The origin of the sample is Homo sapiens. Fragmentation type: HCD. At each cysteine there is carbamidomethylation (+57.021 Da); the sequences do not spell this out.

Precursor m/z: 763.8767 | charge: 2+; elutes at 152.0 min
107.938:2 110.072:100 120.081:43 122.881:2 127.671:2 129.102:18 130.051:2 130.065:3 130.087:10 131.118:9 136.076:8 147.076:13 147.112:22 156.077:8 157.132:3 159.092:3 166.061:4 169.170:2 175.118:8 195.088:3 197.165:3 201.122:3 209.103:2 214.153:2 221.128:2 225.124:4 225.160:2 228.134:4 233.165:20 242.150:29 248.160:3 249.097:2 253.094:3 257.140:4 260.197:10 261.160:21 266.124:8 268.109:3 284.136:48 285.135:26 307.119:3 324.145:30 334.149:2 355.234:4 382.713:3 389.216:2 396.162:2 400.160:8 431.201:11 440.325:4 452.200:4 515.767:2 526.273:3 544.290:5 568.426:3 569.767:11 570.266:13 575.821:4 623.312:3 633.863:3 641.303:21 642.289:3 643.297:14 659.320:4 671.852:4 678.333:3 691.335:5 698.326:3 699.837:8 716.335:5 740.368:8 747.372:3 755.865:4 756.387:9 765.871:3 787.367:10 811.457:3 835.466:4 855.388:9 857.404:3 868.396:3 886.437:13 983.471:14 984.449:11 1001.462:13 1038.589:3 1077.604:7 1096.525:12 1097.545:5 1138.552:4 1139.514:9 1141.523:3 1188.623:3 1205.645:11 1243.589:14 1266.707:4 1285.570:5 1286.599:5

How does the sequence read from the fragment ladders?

Given a precursor m/z of 763.8767 and a charge of 2+, the neutral mass equals 1525.739 Da.

We read the y series from the C-terminus, starting from water plus a proton (19.018):
y1 147.076: +128.058 = Q
y2 284.136: +137.060 = H
y3 431.201: +147.065 = F
y4 544.290: +113.089 = L/I
y5 659.320: +115.030 = D
y6 716.335: +57.015 = G
y7 787.367: +71.032 = A
y8 886.437: +99.070 = V
y9 1001.462: +115.025 = D
y11 1285.570: +284.108 = a gap that may be F + H, or H + M(+15.99) (this step gives no order)
Whole peptide (MH+) minus the last y ion: 241.18 = a gap that may be K + L/I (this step gives no order)

b-ion series, N-terminus onward, starting at 1.007 (a proton):
b2 242.150: +241.143 = a gap that may be L/I + Q (this step gives no order)
b3 389.216: +147.066 = F
b4 526.273: +137.057 = H
b5 641.303: +115.030 = D
b6 740.368: +99.065 = V
b? 983.471: +243.103 = a gap that may be D + K, or D + Q, or E + N, or G + W (this step gives no order)

Together the steps give {241.143}FHDVAGDLFHQ, with each open stretch written as its mass. L stands for leucine or isoleucine, which have the same mass.

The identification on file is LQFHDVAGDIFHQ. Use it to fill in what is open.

Gap 241.143 -> LQ (241.143)
Its calculated mass is 1525.731 Da, and the precursor gives 1525.739.

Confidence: very strong, 99%
Fragment matches:
- y1, 147.076
- y2, 284.136
- y3, 431.201
- y4, 544.290
- y5, 659.320
- y6, 716.335
- y7, 787.367
- y8, 886.437
- y9, 1001.462
- y10(2+), 569.767
- y11, 1285.570
- y11(2+), 643.297
- b2, 242.150
- b3, 389.216
- b4, 526.273
- b5, 641.303
- b6, 740.368
- b9, 983.471
- b10, 1096.525
- b11, 1243.589
- y1-NH3, 130.051
- y2-H2O, 266.124
- y5-NH3, 642.289
- y6-H2O, 698.326
- y9-NH3, 984.449
- b2-NH3, 225.124
- a2, 214.153
- int VAG, 228.134
- int IF-CO, 233.165
- int HD, 253.094
- int FH-CO, 257.140
- int IF, 261.160
- int FH, 285.135
- int FHD, 400.160
- H immonium, 110.072
- F immonium, 120.081
- y10(2+) iso1, 570.266